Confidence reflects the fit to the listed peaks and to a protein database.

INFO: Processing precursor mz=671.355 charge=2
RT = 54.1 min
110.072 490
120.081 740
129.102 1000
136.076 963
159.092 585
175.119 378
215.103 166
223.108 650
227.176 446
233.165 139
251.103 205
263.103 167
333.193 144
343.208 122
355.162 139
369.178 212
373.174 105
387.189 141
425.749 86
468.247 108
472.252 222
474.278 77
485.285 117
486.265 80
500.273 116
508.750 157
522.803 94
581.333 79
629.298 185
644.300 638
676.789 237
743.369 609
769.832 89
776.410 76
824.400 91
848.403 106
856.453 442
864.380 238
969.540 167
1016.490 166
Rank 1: VDGTLLVGDEAPR
Confidence: 99%
Share of listed intensity explained: 30%
Backbone bonds with an ion: 8 of 12
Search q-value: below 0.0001
Protein: Chromodomain-helicase-DNA-binding protein 8 (Chd8, Q09XV5)
Protein positions: 2323-2335
Species: Mus musculus
Neutral mass: 1340.695 Da
Peak assignments: {"y(1)": 175.12, "b(2)": 215.10, "y(3)": 343.21, "b(4)-H2O": 355.16, "b(4)": 373.17, "internal-DGTL": 387.19, "b(5)-H2O": 468.25, "y(4)": 472.25, "b(6)-H2O": 581.33, "y(6)": 644.30, "y(7)": 743.37, "y(8)": 856.45, "y(9)": 969.54}

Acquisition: The biological source of the sample is Mus musculus. Protein cleavage by trypsin. MS instrument: Q Exactive HF-X | fragmentation: HCD.